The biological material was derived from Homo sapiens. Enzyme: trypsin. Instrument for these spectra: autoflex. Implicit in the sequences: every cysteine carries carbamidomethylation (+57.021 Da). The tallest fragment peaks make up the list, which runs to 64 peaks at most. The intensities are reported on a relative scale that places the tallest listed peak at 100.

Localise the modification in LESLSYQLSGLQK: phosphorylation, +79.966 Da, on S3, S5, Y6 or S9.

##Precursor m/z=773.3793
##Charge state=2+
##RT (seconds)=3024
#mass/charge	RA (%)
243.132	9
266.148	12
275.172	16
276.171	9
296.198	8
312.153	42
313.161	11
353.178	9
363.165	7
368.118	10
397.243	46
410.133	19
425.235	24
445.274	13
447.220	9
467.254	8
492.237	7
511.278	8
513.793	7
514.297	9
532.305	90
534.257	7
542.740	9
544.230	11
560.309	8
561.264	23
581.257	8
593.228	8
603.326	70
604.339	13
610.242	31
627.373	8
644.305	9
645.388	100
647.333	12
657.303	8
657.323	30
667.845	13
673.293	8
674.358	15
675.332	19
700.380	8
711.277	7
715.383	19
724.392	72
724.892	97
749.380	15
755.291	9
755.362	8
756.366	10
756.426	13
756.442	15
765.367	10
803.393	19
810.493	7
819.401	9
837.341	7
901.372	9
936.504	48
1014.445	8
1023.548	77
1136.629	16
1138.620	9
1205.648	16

The location is S3: LES(+79.97)LSYQLSGLQK. Ion(s) b3+ at 410.133, y9+ at 1023.548 and y10+ at 1136.629: match for S3, no match for S5. Modification at S3 explains b5+ at 610.242, y8+ at 936.504 and y9+ at 1023.548; modification at Y6 does not. Agreement with y5+ at 532.305, y6+ at 645.388 and y9+ at 1023.548 is found for S3 but not for S9.

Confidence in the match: 99%
Matched peaks:
- 275.172: y2+
- 445.274: y4+
- 532.305: y5+
- 645.388: y6+
- 936.504: y8+
- 1023.548: y9+
- 1136.629: y10+
- 243.132: b2+
- 410.133: b3+
- 610.242: b5+
- 901.372: b7+
- 1014.445: b8+
- 514.297: y5-H2O+
- 627.373: y6-H2O+
- 756.426: y7-NH3+
- 560.309: y10-NH3++
- 1205.648: y11-H3PO4+
- 603.326: y11-H3PO4++
- 667.845: y12-H3PO4++
- 312.153: b3-H3PO4+
- 425.235: b4-H3PO4+
- 675.332: b6-H3PO4+
- 755.291: b6-H2O+
- 803.393: b7-H3PO4+
- 724.392: precursor-H3PO4++
- 368.118: S(+79.97)LS internal
- 724.892: precursor-H3PO4++ 13C